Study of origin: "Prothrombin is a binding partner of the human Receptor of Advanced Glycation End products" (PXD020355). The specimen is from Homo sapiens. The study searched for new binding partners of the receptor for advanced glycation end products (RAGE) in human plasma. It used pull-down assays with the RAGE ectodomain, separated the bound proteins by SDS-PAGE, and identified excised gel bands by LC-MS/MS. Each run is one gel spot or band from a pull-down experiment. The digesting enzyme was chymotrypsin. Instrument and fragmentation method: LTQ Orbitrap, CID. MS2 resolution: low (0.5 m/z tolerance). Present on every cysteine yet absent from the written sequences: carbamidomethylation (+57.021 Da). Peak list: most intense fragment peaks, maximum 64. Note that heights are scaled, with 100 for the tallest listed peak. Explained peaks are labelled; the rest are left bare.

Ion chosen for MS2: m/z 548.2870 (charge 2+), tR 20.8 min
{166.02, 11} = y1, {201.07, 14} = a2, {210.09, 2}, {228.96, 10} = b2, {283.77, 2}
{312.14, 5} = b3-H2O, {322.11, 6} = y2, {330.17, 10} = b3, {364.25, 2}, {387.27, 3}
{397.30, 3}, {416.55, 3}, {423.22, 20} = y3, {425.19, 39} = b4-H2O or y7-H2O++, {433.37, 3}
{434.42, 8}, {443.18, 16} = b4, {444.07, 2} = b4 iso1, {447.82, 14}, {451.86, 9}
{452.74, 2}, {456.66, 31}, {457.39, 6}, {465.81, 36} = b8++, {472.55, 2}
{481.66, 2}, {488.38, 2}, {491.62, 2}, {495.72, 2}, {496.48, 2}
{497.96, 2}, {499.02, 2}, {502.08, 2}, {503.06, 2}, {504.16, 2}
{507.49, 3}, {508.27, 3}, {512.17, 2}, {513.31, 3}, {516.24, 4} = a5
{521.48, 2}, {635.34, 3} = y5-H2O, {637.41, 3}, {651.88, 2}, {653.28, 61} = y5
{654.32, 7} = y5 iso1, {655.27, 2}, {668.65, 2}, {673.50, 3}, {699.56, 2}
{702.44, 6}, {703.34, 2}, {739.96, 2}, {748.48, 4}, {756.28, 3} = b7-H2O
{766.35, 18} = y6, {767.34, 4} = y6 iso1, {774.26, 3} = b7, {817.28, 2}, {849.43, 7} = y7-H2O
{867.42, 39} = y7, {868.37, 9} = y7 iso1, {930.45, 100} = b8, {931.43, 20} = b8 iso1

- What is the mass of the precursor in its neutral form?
  First m/z − 1.00728, then × 2: 1094.559 Da.

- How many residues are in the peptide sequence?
  The peptide is 9 residues long.

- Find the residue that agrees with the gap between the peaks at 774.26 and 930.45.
  The separation is 156.19, consistent with arginine (R) at residue mass 156.10.

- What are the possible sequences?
  #1 DITLTETRF, probability 0.99